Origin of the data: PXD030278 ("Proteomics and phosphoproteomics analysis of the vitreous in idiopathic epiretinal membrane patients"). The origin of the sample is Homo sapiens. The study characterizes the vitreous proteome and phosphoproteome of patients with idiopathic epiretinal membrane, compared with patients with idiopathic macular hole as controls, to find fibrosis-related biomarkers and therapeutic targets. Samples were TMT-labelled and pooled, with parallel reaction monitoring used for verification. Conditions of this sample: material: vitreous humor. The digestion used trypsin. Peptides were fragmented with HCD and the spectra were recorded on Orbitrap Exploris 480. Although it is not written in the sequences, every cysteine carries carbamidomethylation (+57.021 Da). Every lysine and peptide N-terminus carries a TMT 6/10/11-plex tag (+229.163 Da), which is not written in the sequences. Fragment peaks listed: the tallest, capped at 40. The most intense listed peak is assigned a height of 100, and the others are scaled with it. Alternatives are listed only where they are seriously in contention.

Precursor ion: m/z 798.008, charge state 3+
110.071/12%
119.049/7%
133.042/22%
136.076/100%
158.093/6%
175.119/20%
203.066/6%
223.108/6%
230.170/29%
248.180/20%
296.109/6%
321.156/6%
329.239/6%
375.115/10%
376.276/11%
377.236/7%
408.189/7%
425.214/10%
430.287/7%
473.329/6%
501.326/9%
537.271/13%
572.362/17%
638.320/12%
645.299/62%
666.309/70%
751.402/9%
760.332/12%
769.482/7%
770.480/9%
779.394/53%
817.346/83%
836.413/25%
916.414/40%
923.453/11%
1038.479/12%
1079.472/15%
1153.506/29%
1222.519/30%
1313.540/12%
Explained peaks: 133.042 -> imm(C(cam)), 136.076 -> imm(Y), 158.093 -> y1-NH3, 175.119 -> y1, 203.066 -> int SD, 230.170 -> intact tag, 321.156 -> y2-NH3, 375.115 -> int GSDD, 377.236 -> b1, 408.189 -> y3-NH3, 425.214 -> y3, 537.271 -> b2, 638.320 -> a3, 645.299 -> y5, 666.309 -> b3, 751.402 -> a4, 760.332 -> y6, 779.394 -> b4, 817.346 -> y7, 836.413 -> b5, 916.414 -> y8, 923.453 -> b6, 1038.479 -> b7, 1079.472 -> y9, 1153.506 -> b8, 1313.540 -> b9
Match: FCEIGSDDCYVGDGYSYR - almost certain, 99%
Chemical formula: C100[13C]4H147N24[15N]O36S2
Backbone bonds with an ion: 15 of 17
Measured neutral mass: 2391.002 Da
Order taken from the database: G14-Y15, S16-Y17